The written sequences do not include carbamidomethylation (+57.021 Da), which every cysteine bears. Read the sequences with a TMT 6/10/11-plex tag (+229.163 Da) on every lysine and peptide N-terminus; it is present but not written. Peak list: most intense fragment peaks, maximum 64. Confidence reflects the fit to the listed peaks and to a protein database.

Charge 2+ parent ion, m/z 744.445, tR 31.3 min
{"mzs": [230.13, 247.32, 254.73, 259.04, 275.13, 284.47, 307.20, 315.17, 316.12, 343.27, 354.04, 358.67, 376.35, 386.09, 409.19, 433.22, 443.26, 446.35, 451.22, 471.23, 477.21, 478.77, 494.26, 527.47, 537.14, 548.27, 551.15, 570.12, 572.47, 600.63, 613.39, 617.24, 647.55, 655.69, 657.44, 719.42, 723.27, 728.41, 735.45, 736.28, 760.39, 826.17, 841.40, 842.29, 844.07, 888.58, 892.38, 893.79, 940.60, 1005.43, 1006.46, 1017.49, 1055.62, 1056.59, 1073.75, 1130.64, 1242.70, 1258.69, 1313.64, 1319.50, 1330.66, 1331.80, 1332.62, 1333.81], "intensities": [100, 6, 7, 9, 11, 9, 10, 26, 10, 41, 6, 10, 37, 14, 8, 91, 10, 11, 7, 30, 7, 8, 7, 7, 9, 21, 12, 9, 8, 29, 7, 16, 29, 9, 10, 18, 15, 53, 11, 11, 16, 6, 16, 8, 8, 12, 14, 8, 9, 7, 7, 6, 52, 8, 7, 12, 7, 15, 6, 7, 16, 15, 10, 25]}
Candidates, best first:
* LQEQIVDGK [99%]
Modifications: only the fixed ones; Theoretical neutral mass: 1486.8761 Da; Intensity explained: 46%; Bond coverage: 8 of 8; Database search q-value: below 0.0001; Protein match: Keratin, type I cytoskeletal 23 (Krt23, Q99PS0); Species: Mus musculus; Observed mass: 1486.875 Da
Peak assignments: 315.17 is a1; 343.27 is b1; 376.35 is y1; 433.22 is y2; 443.26 is a2; 471.23 is b2; 548.27 is y3; 572.47 is a3; 647.55 is y4; 728.41 is b4; 735.45 is p-H2O++; 760.39 is y5; 841.40 is b5; 842.29 is b5 isotope; 888.58 is y6; 940.60 is b6; 1017.49 is y7; 1055.62 is b7; 1056.59 is b7 isotope

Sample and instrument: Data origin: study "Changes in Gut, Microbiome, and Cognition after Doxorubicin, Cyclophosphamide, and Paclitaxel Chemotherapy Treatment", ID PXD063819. In terms of species, the sample is from Mus musculus. Proteins were digested with trypsin. MS used: Orbitrap Eclipse. Low-resolution MS/MS; allow 0.5 m/z on fragment masses.